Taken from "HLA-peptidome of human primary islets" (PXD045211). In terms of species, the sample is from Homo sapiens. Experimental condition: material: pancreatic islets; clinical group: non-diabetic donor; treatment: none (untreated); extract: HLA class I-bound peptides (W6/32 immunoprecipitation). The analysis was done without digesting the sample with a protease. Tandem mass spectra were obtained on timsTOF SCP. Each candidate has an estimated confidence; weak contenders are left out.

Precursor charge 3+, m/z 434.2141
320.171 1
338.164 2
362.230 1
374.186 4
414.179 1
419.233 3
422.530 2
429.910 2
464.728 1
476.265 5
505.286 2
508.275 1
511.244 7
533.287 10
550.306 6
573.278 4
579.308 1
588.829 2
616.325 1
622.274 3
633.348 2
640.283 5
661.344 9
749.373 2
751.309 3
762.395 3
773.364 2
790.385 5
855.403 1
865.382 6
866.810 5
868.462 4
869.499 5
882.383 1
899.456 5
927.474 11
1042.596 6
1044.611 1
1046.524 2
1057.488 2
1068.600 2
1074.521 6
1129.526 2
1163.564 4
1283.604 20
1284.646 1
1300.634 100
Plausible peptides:
* RYVGGQEHFAH (confidence 0.99)
Calculated mass: 1299.6109 Da
Mass error: +7.4 ppm
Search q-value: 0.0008
From protein: Alpha-1-acid glycoprotein 1 (ORM1, P02763)
Taxon: Homo sapiens
Peak labels: 374.19 is y(3), 511.24 is y(4), 640.28 is y(5), 882.38 is y(8), 320.17 is b(2), 419.23 is b(3), 476.27 is b(4), 533.29 is b(5), 661.34 is b(6), 790.39 is b(7), 927.47 is b(8), 1074.52 is b(9), 573.28 is b(10)^2, 622.27 is y(5)-H2O, 751.31 is y(6)-NH3, 865.38 is y(8)-NH3, 773.36 is b(7)-NH3, 1057.49 is b(9)-NH3, 505.29 is a(5), 633.35 is a(6), 762.40 is a(7), 899.46 is a(8), 1046.52 is a(9), 1300.63 is precursor, 414.18 is int(EHF)